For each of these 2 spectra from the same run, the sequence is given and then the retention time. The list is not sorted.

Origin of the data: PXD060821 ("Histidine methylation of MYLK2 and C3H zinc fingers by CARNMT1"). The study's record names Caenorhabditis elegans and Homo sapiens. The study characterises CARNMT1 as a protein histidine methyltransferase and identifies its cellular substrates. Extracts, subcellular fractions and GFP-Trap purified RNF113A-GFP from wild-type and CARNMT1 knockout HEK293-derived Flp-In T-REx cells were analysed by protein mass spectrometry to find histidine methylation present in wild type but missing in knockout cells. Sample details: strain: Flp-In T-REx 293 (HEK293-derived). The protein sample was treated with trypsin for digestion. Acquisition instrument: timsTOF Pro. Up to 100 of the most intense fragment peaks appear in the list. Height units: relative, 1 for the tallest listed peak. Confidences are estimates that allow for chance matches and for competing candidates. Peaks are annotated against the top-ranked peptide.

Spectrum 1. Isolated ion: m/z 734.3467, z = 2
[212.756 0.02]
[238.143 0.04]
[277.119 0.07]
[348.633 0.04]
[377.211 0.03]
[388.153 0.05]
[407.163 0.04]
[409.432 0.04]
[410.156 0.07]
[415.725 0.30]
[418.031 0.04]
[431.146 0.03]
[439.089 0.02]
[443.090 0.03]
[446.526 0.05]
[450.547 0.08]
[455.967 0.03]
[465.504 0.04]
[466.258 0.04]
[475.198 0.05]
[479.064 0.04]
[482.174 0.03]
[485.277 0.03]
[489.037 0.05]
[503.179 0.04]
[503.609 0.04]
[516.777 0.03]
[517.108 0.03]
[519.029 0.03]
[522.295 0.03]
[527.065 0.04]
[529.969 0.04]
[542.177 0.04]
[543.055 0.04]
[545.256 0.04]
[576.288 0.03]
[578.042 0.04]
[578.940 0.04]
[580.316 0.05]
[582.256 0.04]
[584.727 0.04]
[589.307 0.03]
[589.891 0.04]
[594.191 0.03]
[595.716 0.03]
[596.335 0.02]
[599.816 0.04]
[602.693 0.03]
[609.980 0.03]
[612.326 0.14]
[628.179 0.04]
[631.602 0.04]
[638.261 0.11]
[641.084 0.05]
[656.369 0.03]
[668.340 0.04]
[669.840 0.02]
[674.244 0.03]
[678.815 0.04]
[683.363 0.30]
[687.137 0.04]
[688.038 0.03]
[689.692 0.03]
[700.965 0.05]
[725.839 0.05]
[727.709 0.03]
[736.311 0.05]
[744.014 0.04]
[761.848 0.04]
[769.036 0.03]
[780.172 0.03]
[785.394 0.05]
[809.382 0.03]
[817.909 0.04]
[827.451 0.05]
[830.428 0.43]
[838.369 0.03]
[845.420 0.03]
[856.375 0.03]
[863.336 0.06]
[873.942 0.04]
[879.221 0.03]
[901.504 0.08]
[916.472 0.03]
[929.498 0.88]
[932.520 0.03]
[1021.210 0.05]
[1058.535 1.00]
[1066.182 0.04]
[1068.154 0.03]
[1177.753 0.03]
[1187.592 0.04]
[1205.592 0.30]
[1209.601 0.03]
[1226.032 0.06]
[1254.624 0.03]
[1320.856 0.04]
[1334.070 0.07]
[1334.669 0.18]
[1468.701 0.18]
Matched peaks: 277.119 is internal EF | 410.156 is y3 | 415.725 is b8 2+ | 612.326 is b6 | 638.261 is y5 | 683.363 is b7 | 725.839 is parent-NH3 2+ | 830.428 is b8 | 838.369 is y7-H2O | 856.375 is y7 | 901.504 is a9 | 929.498 is b9 | 1058.535 is b10 | 1187.592 is b11-H2O | 1205.592 is b11 | 1334.669 is b12
Leading candidate: RGGPPFAFVEFED
Confidence: high
Recorded at 26.0 min

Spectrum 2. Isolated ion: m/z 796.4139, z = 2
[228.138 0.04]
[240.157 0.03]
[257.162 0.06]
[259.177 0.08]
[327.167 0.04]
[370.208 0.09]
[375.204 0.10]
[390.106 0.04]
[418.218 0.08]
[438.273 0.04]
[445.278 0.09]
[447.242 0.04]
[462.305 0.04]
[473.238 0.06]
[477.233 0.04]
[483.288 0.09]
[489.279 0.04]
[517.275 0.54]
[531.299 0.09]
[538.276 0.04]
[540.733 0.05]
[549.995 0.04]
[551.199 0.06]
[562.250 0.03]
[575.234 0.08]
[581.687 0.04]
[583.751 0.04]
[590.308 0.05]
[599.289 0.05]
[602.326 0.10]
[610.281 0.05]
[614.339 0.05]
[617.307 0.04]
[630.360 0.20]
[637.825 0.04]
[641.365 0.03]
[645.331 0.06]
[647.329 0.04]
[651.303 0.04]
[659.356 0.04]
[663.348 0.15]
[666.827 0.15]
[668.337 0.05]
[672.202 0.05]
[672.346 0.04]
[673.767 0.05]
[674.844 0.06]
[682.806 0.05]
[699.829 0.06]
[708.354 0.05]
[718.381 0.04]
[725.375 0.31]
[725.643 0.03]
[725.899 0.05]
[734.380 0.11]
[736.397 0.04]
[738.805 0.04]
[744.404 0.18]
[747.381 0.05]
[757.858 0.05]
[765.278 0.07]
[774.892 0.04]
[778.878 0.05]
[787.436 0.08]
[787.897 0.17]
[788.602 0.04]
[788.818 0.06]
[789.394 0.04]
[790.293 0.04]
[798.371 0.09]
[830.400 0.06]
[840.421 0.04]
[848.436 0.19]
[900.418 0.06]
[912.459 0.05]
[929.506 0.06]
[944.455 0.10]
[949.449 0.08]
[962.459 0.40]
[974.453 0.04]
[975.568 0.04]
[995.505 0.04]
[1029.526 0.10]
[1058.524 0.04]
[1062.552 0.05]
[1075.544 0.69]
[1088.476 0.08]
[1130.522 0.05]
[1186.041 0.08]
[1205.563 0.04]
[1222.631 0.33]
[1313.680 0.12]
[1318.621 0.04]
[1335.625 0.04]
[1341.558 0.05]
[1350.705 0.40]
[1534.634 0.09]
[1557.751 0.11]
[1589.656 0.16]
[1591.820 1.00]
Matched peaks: 257.162 is y2-H2O | 370.208 is b4 | 375.204 is internal VQF | 445.278 is y4 | 489.279 is a5 | 517.275 is b5 | 538.276 is y9 2+ | 630.360 is b6 | 663.348 is y5 | 725.375 is y12 2+ | 734.380 is y6 | 744.404 is b7 | 787.897 is parent-NH3 2+ | 840.421 is b8-H2O | 848.436 is y7 | 912.459 is b9-NH3 | 962.459 is y8 | 1058.524 is y9-NH3 | 1075.544 is y9 | 1130.522 is b10-NH3 | 1222.631 is y10 | 1350.705 is y11 | 1591.820 is parent
Leading candidate: AAVQFLNNAW(diox)GIQK
Confidence: fairly high
Recorded at 23.1 min